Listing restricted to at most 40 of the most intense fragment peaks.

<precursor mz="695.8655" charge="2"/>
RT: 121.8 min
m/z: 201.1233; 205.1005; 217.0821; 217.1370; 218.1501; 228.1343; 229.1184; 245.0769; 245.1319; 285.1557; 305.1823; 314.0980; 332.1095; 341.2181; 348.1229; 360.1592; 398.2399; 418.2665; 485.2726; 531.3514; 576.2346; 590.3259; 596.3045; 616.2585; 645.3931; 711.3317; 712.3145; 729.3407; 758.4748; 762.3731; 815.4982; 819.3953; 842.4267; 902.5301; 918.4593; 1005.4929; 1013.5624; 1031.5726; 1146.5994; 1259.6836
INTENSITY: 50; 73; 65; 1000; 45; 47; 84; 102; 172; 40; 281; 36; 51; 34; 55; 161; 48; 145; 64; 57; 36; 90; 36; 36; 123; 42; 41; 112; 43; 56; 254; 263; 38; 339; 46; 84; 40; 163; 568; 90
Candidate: MLDESGLNLISAK 99%
PTMs: none; Formula: C59H103N15O21S; Error: -0.7 ppm; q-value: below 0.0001; From protein: Succinate--CoA ligase [ADP-forming] subunit beta (sucC, Q8KFE7); Position in protein: 364-376
Ions assigned:
a2: 217.1370
y11: 1146.5994
y9: 902.5301
y3: 305.1823
y8: 815.4982
b2: 245.1319
y10: 1031.5726
b3: 360.1592
y4: 418.2665
y6: 645.3931
int DE: 245.0769
y12: 1259.6836
int LD: 229.1184
int ES: 217.0821
y5: 531.3514
int DES: 332.1095
y2-NH3: 201.1233
int GLNL: 398.2399
int LN: 228.1343
y2: 218.1501
y7: 758.4748
y10-H2O: 1013.5624
int GLN: 285.1557
int DES-H2O: 314.0980
b5: 576.2346
int LNL: 341.2181

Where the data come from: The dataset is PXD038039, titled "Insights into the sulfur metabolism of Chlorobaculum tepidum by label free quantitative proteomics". Sample origin: Chlorobaculum tepidum TLS. Sample conditions: material: whole cell lysate; time: 20 hours post incubation. Peptides were generated by digestion with trypsin. MS2 fragmentation method: HCD.